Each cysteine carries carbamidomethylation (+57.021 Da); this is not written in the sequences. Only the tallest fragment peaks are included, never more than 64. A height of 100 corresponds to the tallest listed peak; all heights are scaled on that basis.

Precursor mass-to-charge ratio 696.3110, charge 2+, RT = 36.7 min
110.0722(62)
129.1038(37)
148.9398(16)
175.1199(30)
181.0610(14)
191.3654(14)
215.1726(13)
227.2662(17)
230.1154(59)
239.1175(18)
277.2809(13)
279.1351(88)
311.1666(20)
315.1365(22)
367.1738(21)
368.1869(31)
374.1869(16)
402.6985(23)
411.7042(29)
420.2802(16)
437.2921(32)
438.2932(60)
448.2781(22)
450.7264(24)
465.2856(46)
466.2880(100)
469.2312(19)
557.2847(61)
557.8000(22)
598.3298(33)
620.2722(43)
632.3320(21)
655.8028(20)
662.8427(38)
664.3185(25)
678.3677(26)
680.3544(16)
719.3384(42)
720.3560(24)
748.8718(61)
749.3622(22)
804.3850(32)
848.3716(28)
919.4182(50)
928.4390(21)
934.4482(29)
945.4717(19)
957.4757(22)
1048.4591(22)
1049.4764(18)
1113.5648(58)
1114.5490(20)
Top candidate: AGSQEAEVGSDGER (0.90)
Elemental formula: C53H86N18O26
Theoretical neutral mass: 1390.5961 Da
Matched intensity: 13%
Cleavages seen: 6 of 13
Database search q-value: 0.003
Source protein: F-box only protein 10 (FBXO10, Q9UK96)
Residues: 333-346
Taxon: Homo sapiens
Measured neutral mass: 1390.607 Da
Order not shown by the fragments: A1-Q4, G9-E13
Explained peaks:
- 175.1199: y1
- 620.2722: y6
- 719.3384: y7
- 848.3716: y8
- 919.4182: y9
- 1048.4591: y10

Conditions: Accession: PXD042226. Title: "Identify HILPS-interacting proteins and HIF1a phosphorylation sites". Sample origin: Homo sapiens. Conditions of this sample: material: RNA pull-down eluate; treatment: bait: biotinylated sense HILPS RNA. Protease used: trypsin. Acquisition details: instrument Q Exactive, fragmentation HCD.